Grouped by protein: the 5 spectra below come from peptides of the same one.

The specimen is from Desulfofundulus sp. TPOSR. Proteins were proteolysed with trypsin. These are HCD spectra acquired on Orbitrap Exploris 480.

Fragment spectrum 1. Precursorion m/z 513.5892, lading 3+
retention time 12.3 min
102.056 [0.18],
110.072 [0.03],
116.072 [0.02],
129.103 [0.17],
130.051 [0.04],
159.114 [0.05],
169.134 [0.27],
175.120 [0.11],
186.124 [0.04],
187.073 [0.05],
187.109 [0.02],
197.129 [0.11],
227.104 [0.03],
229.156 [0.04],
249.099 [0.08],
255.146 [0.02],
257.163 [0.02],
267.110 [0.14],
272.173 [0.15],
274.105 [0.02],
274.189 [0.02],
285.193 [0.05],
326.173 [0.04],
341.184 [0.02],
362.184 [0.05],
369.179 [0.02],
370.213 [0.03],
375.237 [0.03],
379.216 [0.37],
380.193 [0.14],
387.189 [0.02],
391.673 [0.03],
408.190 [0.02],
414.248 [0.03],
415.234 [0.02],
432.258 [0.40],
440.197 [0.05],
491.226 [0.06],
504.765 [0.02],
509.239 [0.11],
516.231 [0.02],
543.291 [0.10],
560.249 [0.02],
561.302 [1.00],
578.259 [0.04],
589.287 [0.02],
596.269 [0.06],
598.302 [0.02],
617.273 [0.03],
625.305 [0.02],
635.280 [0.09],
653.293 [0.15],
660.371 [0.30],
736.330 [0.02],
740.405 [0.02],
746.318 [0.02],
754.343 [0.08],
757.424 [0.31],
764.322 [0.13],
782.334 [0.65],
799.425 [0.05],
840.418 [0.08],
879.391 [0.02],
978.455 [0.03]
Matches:
1. EHLESGEPVEGTVR, secure
Fragment assignments: 102.056: a1, 110.072: imm H, 169.134: int(PV-CO), 175.120: y1, 187.073: int(GE), 197.129: int(PV), 227.104: int(EP), 249.099: b2-H2O, 257.163: y2-NH3, 267.110: b2, 274.105: int(ESG), 274.189: y2, 326.173: int(EPV), 362.184: b3-H2O, 370.213: y7-H2O^2, 375.237: y3, 379.216: y7^2, 380.193: b3, 387.189: int(LESG), 391.673: b7^2, 414.248: y4-H2O, 415.234: y4-NH3, 432.258: y4, 440.197: b8^2, 491.226: b4-H2O, 509.239: b4, 543.291: y5-H2O, 561.302: y5, 578.259: b5-H2O, 596.269: b5, 635.280: b6-H2O, 653.293: b6, 660.371: y6, 740.405: y7-NH3, 754.343: a7, 757.424: y7, 764.322: b7-H2O, 782.334: b7, 879.391: b8, 978.455: b9

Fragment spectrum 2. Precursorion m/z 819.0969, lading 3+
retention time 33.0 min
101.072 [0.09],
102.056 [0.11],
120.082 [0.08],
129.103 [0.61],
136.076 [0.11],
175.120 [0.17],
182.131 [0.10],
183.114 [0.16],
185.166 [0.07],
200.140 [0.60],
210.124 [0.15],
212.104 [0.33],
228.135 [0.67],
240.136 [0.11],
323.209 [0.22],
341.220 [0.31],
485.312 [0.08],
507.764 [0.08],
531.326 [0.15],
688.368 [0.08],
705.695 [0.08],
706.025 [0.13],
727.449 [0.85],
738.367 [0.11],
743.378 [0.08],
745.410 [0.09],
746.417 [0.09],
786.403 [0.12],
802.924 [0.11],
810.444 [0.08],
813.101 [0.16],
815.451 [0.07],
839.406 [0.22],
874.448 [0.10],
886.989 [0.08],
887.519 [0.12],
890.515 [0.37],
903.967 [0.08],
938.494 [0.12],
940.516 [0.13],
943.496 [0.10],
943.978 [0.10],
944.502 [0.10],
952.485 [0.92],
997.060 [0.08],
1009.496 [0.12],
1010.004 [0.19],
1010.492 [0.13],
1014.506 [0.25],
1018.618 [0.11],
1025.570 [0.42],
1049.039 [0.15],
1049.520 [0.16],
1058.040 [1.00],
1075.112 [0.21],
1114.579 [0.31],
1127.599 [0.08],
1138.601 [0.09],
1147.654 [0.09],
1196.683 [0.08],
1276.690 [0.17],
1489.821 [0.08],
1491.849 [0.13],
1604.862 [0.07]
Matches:
1. QVLPNPW[Oxidation]DNVEEKYPVGSIVR, probable
Fragment assignments: 101.072: a1, 102.056: imm E, 136.076: imm Y, 175.120: y1, 200.140: a2, 210.124: b2-H2O, 212.104: int(PN), 228.135: b2, 323.209: b3-H2O, 341.220: b3, 531.326: y5, 705.695: y18^3, 706.025: y18^3 isotope, 727.449: y7, 745.410: y13^2, 802.924: y14^2, 813.101: p-H2O^3, 890.515: y8, 903.967: y15^2, 943.496: y16-H2O^2, 943.978: y16-NH3^2, 952.485: y16^2, 1009.496: y17^2, 1010.004: y17^2 isotope, 1018.618: y9, 1049.039: y18-H2O^2, 1049.520: y18-NH3^2, 1058.040: y18^2, 1114.579: y19^2, 1147.654: y10, 1276.690: y11, 1489.821: y13, 1604.862: y14

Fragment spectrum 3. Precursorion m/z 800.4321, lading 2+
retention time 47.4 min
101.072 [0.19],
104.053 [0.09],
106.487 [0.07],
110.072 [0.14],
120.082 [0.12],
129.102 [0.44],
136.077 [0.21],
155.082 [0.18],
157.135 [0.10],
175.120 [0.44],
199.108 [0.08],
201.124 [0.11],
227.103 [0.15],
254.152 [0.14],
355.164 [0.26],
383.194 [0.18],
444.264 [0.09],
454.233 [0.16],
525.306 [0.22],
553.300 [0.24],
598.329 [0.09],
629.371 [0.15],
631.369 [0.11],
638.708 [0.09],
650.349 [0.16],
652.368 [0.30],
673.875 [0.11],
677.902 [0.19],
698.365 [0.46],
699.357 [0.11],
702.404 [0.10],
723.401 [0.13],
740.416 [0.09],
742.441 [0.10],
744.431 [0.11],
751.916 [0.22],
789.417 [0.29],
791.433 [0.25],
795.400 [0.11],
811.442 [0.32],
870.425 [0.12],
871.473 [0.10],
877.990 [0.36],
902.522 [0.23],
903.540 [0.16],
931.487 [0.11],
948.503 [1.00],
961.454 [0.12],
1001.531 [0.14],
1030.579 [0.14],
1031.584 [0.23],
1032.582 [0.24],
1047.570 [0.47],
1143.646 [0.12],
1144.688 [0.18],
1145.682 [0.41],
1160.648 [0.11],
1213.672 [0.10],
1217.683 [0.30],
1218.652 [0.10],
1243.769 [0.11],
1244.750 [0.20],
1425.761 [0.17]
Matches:
1. PGVEGLVHISHLADR, probable
Fragment assignments: 110.072: imm H, 155.082: b2, 175.120: y1, 201.124: int(IS), 254.152: b3, 383.194: b4, 525.306: a6, 553.300: b6, 652.368: b7, 673.875: y12^2, 698.365: y6, 723.401: y13^2, 751.916: y14^2, 789.417: b8, 791.433: p-H2O^2, 811.442: y7, 902.522: b9, 931.487: y8-NH3, 948.503: y8, 1047.570: y9, 1143.646: y10-NH3, 1160.648: y10, 1217.683: y11, 1425.761: b14

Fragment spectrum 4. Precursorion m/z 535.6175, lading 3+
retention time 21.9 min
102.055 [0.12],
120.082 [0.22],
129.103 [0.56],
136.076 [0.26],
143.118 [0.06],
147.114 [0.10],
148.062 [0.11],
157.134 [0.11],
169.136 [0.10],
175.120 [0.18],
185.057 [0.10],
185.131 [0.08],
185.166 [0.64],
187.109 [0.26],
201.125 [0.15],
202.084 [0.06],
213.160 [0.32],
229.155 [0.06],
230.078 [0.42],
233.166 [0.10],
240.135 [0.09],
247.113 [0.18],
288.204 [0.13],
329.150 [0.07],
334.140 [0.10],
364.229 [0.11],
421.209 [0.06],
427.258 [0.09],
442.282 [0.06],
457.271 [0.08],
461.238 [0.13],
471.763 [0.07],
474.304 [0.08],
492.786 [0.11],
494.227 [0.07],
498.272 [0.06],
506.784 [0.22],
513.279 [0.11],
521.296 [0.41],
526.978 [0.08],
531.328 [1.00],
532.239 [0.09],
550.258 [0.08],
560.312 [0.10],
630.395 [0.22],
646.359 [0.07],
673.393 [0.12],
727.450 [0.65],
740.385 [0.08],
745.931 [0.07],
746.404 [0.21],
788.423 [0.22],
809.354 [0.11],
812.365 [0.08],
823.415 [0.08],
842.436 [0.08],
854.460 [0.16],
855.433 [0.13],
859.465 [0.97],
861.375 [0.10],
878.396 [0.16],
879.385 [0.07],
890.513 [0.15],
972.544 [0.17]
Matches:
1. DNVEEKYPVGSIVR, secure
Fragment assignments: 102.055: imm E, 136.076: imm Y, 175.120: y1, 202.084: a2, 230.078: b2, 329.150: b3, 364.229: y7^2, 421.209: int(EKY), 474.304: y4, 531.328: y5, 630.395: y6, 727.450: y7, 861.375: b7-NH3, 878.396: b7, 890.513: y8

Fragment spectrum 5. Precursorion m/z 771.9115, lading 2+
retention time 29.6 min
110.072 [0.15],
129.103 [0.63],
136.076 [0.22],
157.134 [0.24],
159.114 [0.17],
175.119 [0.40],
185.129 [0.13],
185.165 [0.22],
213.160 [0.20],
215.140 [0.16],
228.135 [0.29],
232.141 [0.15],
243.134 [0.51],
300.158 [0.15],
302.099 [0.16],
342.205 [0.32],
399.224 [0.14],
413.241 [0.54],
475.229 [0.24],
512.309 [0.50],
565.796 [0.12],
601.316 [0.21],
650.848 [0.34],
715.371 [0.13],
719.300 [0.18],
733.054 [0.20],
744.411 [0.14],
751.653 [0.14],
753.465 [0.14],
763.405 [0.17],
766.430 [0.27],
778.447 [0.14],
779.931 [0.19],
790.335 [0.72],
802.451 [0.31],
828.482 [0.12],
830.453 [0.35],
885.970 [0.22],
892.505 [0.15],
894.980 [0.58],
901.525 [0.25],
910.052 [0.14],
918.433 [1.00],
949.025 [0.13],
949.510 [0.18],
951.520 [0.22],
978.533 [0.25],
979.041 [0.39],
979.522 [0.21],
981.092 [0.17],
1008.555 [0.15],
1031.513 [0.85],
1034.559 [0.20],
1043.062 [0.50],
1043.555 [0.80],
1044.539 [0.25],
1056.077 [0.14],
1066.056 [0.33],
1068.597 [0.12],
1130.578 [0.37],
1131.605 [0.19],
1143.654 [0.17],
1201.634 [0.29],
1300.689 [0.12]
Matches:
1. IEVAVIKAEDNEGR, secure
Fragment assignments: 175.119: y1, 185.165: int(VI-CO), 213.160: int(VI), 215.140: a2, 232.141: y2, 243.134: b2, 300.158: int(EVA), 342.205: b3, 399.224: int(EVAV), 413.241: b4, 475.229: y4, 512.309: b5, 565.796: y10^2, 601.316: y11^2, 650.848: y12^2, 715.371: y13^2, 719.300: y6, 763.405: p-NH3^2, 790.335: y7, 918.433: y8, 1031.513: y9, 1068.597: b10, 1130.578: y10, 1201.634: y11, 1300.689: y12

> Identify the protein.
4-hydroxy-3-methylbut-2-enyl diphosphate reductase (ispH, A0A1M6HHQ0, Desulfofundulus thermosubterraneus).

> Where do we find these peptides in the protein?
IEVAVIKAEDNEGR (395-408), EHLESGEPVEGTVR (427-440), QVLPNPWDNVEEKYPVGSIVR (587-607), DNVEEKYPVGSIVR (594-607), PGVEGLVHISHLADR (624-638).

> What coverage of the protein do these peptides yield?
They cover 64 of 709 residues (9%).